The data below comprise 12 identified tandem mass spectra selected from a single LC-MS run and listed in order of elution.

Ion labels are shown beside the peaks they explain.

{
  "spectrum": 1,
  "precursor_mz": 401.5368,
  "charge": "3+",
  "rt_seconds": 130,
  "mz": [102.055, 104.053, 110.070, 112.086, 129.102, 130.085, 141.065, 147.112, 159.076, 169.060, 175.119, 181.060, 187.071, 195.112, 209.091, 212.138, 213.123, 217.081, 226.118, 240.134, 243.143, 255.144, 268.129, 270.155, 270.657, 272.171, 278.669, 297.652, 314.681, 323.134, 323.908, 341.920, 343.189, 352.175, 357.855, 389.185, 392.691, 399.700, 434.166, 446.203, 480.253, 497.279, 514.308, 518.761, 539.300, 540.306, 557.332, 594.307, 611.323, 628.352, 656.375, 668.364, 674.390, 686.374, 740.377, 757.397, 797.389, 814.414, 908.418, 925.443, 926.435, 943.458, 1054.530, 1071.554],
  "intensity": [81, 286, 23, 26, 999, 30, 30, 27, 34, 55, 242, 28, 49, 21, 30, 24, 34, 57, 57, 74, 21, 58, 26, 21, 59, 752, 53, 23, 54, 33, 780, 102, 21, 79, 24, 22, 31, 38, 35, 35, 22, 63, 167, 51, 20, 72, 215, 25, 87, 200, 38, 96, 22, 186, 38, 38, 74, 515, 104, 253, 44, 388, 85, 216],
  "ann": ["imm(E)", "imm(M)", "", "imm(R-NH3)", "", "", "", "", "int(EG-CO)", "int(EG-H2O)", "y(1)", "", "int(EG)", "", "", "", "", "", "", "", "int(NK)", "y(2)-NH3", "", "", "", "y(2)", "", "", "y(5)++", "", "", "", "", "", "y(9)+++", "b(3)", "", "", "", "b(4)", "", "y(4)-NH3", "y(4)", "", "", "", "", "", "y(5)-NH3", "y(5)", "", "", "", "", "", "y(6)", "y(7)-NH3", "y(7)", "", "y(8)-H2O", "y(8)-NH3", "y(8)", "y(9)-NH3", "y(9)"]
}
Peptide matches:
1. MKEGENNKPR (prob. 0.99)
Modified residues: none
Calculated monoisotopic mass: 1201.5874 Da
Intensity explained: 52%

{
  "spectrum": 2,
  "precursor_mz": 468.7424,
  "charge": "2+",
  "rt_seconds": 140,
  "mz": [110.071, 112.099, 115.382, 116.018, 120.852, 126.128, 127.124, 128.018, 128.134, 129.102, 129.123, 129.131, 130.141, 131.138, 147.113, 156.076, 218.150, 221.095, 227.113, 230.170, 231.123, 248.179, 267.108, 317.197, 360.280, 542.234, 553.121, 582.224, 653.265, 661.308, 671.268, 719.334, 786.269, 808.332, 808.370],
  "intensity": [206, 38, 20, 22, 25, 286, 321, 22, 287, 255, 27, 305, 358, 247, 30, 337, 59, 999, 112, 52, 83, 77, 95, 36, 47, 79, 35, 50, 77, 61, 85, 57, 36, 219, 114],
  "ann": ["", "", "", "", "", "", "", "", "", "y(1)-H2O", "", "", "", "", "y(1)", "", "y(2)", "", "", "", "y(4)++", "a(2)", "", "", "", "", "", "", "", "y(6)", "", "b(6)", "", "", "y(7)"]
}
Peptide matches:
1. KFAEQDAK (prob. 0.90)
Modified residues: none
Calculated monoisotopic mass: 935.4712 Da
Intensity explained: 14%

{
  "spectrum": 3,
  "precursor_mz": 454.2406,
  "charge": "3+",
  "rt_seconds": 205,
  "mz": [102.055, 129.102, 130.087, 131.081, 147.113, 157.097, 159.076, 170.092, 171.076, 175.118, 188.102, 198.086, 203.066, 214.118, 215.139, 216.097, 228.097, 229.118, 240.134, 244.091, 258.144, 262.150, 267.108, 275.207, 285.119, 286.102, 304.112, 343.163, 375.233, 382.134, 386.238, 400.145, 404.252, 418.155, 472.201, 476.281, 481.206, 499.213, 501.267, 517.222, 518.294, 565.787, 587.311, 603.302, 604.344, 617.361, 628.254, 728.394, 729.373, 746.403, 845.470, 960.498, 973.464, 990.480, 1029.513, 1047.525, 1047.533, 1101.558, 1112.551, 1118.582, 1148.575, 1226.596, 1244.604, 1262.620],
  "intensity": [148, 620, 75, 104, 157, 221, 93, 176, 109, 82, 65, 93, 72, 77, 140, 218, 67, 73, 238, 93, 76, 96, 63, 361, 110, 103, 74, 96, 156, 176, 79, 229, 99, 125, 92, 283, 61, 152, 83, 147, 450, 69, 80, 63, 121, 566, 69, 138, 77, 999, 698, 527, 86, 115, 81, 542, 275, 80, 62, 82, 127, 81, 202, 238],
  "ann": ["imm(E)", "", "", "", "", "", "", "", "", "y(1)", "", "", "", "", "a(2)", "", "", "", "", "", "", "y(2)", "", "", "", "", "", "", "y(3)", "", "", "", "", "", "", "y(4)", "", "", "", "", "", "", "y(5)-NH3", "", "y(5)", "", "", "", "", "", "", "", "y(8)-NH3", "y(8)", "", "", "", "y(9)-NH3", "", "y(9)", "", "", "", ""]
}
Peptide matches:
1. LEKEEQQTLSR (prob. 0.90)
Modified residues: none
Calculated monoisotopic mass: 1359.6994 Da
Intensity explained: 13%

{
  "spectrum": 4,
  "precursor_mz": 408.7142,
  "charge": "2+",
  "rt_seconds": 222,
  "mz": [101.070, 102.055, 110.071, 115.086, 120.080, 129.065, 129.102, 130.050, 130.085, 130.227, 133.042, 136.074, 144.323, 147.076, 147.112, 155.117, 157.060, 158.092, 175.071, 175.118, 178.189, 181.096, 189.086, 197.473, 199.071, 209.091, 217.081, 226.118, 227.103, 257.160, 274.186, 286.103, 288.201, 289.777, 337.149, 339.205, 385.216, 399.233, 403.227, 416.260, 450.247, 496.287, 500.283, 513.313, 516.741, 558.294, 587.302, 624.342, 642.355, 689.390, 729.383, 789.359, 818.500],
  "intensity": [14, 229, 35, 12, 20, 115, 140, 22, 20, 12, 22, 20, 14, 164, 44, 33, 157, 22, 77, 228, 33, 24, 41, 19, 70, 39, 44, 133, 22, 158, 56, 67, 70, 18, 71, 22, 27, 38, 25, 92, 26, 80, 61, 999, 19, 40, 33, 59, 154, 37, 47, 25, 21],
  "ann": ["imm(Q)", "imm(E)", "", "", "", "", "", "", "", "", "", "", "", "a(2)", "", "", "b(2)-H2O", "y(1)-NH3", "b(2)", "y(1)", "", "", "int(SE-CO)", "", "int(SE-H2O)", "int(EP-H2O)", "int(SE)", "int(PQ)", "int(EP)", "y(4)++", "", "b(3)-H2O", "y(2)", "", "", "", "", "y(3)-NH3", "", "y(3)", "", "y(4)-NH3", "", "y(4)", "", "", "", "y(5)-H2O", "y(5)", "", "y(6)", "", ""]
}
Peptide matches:
1. SSEPQIR (prob. 0.99)
Modified residues: none
Calculated monoisotopic mass: 815.4137 Da
Intensity explained: 74%

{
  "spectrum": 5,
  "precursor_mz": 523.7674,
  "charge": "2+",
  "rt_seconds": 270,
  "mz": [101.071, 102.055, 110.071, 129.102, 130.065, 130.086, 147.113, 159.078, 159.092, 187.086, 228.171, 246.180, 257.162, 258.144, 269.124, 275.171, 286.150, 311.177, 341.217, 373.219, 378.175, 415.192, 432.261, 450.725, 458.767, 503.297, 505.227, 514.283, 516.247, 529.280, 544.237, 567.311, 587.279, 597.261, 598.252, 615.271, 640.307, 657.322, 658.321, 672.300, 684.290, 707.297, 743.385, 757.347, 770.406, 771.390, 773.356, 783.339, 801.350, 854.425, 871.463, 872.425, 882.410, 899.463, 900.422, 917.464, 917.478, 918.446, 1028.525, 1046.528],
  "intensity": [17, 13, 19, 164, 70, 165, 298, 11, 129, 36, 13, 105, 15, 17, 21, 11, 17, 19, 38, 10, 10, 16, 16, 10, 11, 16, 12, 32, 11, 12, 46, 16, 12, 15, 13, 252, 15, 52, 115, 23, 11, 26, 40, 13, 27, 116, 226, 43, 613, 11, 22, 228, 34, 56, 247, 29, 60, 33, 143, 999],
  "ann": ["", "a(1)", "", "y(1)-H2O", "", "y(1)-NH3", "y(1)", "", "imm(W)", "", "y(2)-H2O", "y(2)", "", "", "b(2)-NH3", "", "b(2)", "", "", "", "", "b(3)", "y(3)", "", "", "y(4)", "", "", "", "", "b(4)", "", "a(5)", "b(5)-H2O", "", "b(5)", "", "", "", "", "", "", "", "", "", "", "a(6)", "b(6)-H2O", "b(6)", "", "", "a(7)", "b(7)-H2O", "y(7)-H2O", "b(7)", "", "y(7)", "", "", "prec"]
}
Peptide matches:
1. EREEAWVK (prob. 0.99)
Modified residues: none
Calculated monoisotopic mass: 1045.5193 Da
Intensity explained: 78%

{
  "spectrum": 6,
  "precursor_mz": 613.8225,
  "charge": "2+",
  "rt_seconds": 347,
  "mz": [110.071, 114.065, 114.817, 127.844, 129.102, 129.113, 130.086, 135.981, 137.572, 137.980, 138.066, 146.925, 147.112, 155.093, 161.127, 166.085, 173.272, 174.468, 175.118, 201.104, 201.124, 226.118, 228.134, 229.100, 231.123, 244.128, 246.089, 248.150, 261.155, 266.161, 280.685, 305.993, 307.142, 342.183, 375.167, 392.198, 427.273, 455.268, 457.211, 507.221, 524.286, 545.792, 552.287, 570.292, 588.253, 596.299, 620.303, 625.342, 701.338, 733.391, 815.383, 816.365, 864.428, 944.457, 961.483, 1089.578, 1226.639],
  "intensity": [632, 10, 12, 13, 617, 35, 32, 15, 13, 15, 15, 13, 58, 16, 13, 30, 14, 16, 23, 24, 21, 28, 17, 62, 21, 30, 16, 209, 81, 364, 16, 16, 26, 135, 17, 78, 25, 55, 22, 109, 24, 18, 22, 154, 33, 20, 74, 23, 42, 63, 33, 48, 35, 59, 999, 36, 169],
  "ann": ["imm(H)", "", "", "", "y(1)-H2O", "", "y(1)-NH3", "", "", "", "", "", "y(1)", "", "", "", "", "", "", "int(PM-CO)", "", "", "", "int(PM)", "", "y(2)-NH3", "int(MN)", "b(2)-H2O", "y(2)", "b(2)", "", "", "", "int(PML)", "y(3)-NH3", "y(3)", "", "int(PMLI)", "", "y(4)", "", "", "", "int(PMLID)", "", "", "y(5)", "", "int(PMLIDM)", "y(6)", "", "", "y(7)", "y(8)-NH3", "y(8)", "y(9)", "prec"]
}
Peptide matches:
1. HKPMLIDMNK (prob. 0.99)
Modified residues: none
Calculated monoisotopic mass: 1225.6311 Da
Intensity explained: 86%

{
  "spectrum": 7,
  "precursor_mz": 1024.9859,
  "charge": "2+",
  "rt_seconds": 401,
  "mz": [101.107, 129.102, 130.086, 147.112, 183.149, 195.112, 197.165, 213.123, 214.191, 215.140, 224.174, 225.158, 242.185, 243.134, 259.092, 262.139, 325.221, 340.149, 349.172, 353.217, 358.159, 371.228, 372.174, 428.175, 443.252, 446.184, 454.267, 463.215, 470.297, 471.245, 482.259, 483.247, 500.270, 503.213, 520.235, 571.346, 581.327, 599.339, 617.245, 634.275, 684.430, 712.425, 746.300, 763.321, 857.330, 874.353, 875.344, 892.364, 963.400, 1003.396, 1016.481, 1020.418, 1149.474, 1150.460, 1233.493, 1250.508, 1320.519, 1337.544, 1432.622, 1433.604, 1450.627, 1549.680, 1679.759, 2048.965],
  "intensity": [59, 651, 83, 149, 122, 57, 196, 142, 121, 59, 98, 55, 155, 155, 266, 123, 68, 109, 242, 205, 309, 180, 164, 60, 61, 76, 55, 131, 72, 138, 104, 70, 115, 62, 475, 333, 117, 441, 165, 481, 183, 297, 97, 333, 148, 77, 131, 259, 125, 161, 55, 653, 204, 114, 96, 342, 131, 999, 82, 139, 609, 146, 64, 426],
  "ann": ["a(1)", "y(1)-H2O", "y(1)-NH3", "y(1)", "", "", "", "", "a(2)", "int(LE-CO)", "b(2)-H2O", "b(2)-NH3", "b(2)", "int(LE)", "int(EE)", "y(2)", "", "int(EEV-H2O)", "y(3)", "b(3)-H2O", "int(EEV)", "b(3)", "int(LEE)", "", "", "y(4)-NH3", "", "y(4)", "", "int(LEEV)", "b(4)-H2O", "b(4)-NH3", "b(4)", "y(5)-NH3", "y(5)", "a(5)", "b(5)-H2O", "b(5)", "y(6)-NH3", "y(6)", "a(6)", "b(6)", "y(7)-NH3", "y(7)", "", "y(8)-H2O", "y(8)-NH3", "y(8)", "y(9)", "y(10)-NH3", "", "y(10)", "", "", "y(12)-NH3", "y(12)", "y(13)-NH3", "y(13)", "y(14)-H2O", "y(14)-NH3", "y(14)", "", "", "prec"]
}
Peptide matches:
1. KLEEVLSTEGAEENGNSDK (prob. 0.99)
Modified residues: none
Calculated monoisotopic mass: 2047.9546 Da
Intensity explained: 88%

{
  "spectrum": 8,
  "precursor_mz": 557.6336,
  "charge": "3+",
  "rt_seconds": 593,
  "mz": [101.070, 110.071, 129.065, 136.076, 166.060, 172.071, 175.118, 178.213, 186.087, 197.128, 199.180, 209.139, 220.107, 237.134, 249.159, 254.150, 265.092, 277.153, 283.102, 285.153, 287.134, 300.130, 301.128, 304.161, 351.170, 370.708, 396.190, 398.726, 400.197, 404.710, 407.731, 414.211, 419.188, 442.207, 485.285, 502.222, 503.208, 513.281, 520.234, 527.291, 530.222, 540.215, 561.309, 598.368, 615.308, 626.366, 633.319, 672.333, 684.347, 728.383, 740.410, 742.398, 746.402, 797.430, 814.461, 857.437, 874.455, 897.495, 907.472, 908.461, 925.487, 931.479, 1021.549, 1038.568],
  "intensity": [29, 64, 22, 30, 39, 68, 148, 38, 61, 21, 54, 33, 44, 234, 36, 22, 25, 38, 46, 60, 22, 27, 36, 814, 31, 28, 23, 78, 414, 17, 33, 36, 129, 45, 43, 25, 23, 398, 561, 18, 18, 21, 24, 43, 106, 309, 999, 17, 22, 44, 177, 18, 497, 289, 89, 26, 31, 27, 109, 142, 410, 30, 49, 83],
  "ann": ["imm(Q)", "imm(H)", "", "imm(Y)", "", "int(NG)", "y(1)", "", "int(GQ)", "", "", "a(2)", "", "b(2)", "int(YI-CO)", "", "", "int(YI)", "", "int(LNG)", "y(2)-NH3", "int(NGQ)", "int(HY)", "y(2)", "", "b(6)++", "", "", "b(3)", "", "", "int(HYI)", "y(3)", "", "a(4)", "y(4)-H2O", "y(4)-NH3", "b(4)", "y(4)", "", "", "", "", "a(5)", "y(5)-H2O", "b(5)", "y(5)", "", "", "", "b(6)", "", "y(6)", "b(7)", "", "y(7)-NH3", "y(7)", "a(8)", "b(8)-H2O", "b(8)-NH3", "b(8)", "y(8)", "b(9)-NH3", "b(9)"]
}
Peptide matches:
1. VHYILNGQILTDER (prob. 0.99)
Modified residues: none
Calculated monoisotopic mass: 1669.8788 Da
Intensity explained: 89%

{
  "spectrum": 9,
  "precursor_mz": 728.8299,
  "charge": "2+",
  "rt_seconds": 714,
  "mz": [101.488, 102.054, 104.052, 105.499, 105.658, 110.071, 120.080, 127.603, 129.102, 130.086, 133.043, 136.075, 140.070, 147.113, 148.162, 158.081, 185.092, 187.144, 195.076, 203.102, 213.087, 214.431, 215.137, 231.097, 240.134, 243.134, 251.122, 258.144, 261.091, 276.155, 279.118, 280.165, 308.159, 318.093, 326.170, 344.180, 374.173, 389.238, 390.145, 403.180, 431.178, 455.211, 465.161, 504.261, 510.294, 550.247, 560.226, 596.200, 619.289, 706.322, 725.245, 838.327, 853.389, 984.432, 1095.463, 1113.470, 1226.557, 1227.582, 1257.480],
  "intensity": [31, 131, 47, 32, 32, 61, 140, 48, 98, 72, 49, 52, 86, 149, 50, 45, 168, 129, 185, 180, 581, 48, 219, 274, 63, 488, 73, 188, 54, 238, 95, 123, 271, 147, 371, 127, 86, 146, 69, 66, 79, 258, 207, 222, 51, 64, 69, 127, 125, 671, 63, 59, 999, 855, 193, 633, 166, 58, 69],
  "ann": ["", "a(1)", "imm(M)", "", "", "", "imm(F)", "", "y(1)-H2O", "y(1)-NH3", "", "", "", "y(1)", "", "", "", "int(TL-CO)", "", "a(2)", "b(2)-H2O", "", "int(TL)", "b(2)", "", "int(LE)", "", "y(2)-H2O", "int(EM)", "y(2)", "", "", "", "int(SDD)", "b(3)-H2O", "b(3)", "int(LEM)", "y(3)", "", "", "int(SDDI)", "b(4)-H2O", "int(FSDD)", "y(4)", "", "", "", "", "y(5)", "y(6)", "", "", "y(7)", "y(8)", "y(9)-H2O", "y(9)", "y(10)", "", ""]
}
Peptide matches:
1. ETLEMFSDDIEK (prob. 0.99)
Modified residues: none
Calculated monoisotopic mass: 1455.6439 Da
Intensity explained: 79%

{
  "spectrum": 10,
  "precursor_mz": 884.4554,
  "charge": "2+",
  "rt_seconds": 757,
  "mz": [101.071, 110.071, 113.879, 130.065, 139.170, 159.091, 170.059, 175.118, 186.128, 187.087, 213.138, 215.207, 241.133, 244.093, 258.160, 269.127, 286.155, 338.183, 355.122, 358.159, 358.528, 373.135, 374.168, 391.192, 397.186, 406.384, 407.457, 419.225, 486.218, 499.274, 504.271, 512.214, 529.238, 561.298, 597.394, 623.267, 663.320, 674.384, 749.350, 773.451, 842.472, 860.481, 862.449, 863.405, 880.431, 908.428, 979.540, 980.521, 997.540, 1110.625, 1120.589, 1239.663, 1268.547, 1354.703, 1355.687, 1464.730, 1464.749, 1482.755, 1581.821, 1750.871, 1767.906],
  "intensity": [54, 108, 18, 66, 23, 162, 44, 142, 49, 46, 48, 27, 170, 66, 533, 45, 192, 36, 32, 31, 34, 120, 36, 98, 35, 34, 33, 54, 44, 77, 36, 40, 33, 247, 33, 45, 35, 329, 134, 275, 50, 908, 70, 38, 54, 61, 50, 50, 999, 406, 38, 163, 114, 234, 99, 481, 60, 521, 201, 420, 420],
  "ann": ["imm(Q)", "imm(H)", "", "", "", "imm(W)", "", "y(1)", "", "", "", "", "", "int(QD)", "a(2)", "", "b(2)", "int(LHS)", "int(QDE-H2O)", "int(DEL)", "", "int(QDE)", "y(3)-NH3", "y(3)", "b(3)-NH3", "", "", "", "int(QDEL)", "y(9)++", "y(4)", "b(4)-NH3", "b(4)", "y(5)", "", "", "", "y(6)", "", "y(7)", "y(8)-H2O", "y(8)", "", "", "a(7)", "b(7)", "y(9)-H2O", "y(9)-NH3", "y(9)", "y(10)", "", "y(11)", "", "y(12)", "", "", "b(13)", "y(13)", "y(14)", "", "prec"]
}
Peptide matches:
1. WVQDELHSVLGLSER (prob. 0.99)
Modified residues: none
Calculated monoisotopic mass: 1766.8951 Da
Intensity explained: 76%

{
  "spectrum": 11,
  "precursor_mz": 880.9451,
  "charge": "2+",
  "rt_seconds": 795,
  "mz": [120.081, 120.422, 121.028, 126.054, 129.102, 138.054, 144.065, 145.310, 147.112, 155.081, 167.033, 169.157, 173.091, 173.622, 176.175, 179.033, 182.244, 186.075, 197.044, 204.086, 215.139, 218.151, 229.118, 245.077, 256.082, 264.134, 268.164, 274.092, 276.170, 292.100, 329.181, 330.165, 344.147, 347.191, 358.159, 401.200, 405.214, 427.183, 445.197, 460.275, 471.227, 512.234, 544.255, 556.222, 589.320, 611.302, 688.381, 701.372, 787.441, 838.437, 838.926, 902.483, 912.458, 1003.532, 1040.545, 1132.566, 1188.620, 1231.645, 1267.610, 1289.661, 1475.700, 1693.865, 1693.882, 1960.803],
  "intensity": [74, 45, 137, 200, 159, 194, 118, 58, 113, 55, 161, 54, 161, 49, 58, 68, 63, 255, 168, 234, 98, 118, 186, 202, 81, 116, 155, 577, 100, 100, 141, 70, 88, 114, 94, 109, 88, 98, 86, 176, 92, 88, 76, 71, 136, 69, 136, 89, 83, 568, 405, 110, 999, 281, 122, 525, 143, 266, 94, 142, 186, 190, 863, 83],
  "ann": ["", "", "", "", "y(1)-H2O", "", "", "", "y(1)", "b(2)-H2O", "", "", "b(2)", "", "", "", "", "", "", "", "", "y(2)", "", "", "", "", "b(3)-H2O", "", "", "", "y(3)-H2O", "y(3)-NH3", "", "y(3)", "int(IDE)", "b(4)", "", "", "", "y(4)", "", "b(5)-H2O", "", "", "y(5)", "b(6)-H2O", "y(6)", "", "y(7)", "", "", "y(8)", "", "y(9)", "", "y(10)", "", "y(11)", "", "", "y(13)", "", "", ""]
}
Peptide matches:
1. ATIDEVETDVVEIEAK (prob. 0.99)
Modified residues: none
Calculated monoisotopic mass: 1759.8727 Da
Intensity explained: 30%

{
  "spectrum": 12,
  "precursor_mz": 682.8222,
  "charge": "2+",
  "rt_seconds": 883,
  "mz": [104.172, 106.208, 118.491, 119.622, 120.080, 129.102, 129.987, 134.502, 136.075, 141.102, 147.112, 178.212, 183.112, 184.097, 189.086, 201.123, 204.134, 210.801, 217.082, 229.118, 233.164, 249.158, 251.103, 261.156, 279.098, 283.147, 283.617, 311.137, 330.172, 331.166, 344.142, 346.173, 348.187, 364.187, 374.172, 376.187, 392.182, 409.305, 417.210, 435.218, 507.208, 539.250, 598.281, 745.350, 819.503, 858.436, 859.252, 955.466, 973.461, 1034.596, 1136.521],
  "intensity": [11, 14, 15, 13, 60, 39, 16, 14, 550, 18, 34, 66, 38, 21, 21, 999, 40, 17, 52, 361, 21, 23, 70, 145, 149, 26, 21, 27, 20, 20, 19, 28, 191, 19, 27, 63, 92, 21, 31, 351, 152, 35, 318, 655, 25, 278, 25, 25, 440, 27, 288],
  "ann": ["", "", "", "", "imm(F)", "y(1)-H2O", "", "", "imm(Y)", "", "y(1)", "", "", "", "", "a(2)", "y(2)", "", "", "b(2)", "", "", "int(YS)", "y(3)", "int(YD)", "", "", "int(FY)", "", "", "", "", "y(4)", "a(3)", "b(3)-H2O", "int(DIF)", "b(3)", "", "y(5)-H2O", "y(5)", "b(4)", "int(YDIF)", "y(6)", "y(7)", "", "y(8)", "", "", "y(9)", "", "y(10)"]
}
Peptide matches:
1. DLYDIFYSSGGK (prob. 0.99)
Modified residues: none
Calculated monoisotopic mass: 1363.6296 Da
Intensity explained: 90%

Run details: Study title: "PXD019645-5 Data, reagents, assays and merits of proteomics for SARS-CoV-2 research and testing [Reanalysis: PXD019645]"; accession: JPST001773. Protease used: trypsin. Instrument of acquisition: Orbitrap Fusion Lumos.